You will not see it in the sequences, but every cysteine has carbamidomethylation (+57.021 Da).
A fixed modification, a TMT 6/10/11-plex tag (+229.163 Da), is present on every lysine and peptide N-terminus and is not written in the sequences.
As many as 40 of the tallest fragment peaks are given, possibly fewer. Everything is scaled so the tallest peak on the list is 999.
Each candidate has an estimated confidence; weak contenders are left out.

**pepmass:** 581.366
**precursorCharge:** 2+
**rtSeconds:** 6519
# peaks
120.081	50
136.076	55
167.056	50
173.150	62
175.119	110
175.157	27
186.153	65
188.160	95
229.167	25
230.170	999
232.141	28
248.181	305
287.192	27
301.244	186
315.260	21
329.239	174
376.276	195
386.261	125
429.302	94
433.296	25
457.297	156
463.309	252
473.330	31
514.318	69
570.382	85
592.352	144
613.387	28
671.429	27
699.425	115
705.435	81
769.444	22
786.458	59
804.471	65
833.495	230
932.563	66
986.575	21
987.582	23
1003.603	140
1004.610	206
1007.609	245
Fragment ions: 230.170 cleaved tag | 301.244 a1 | 329.239 b1 | 376.276 y1 | 386.261 b2 | 429.302 a3 | 457.297 b3 | 463.309 y2 | 570.382 b4 | 592.352 y3 | 671.429 a5 | 699.425 b5 | 705.435 y4 | 786.458 b6 | 833.495 y6
Best hit: VGALESK
Match confidence: very high
PTMs: only the fixed ones
Molecular formula: C46[13C]8H94N10[15N]2O15
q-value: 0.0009
Precursor neutral mass: 1160.717 Da

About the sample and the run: The analysed material came from Homo sapiens. Sample conditions: material: lung tissue; clinical group: never-smoker lung adenocarcinoma without EGFR or ALK alteration; extract: tryptic peptides, high-pH reversed-phase fraction, global proteome; fraction: 3. The protein sample was treated with trypsin for digestion. The instrument in this experiment was Q Exactive; ions were fragmented by HCD.